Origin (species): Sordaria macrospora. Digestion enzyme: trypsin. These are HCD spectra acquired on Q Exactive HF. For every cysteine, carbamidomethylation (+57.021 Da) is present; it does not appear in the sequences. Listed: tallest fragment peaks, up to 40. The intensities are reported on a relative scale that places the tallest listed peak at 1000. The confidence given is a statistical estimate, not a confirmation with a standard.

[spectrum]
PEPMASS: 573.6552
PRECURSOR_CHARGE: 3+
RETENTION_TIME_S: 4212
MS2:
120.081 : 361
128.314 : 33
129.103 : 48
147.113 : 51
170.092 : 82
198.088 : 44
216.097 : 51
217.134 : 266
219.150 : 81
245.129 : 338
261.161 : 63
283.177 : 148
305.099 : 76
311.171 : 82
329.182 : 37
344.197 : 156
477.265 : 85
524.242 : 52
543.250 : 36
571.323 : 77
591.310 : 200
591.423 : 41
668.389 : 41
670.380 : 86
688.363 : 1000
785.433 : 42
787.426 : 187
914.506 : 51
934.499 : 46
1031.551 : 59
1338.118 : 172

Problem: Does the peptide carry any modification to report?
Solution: No, there is none to report.

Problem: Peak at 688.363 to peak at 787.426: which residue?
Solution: gap=99.063; residue=valine (V); residue mass=99.068

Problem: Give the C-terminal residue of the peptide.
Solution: Residue: lysine (K).

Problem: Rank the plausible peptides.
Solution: GGTILFVPFVPNSGSVK - near certain

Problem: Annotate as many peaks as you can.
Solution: 147.113: y(1), 477.265: y(5), 591.310: y(6), 688.363: y(7), 787.426: y(8), 934.499: y(9), 1031.551: y(10), 216.097: b(3), 329.182: b(4), 129.103: y(1)-H2O, 198.088: b(3)-H2O, 311.171: b(4)-H2O, 571.323: b(6)-H2O, 914.506: b(9)-H2O, 217.134: internal PF-CO, 245.129: internal PF, 261.161: internal LF, 344.197: internal FVP, 120.081: immonium F

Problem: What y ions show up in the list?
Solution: y1, y5, y6, y7, y8, y9 and y10.

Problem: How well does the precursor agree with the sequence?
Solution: That is an error of +2.0 ppm, since the calculated m/z is 573.6540.

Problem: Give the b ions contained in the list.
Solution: b3 and b4.

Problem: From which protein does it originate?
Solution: Uncharacterized protein (SMACR_04591, A0A8S9A4V3), residues 28 to 44.